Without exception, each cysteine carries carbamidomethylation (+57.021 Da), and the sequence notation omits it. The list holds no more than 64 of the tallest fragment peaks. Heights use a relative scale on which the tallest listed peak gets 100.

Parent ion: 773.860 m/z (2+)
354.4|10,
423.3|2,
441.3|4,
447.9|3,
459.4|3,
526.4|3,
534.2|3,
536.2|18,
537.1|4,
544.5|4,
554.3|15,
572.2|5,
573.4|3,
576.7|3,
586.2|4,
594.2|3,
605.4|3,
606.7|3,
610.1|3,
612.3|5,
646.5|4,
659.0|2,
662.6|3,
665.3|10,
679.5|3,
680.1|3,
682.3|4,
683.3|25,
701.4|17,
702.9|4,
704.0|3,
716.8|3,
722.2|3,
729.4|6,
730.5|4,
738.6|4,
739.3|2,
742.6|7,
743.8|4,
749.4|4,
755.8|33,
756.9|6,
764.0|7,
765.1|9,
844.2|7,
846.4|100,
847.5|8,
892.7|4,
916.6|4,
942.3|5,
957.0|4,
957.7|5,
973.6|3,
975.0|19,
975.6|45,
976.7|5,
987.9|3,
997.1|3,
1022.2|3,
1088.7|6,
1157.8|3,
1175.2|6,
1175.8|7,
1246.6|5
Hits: {"AAGTASIQ[+0.9840]PGSDWER": "firm"}
PTMs: deamidation on Q8
Elemental formula: C65H99N19O25
Backbone bonds with an ion: 6 of 14
Neutral mass: 1545.705 Da
Fragment annotation: 354.4 [b5-H2O] | 441.3 [b6-H2O] | 459.4 [b6] | 536.2 [y9-H2O++ or y9-NH3++] | 554.3 [b7-H2O] | 572.2 [b7] | 605.4 [y4] | 665.3 [y12-H2O++] | 683.3 [b8-H2O] | 701.4 [b8] | 749.4 [y6] | 765.1 [prec-H2O++] | 846.4 [y7] | 847.5 [y7 13C] | 975.6 [y8] | 976.7 [y8 13C] | 1246.6 [y11]

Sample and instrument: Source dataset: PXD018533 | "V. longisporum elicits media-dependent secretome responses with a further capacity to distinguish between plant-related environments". The origin of the sample is Verticillium longisporum. Experimental condition: strain: Vl43; material: culture supernatant (exoproteome); medium: simulated xylem medium; time: 4 days in test medium after 4 days pre-culture. Protease for the digest: trypsin. Instrument: LTQ Orbitrap Velos, CID. Expect fragment mass errors of up to 0.5 m/z.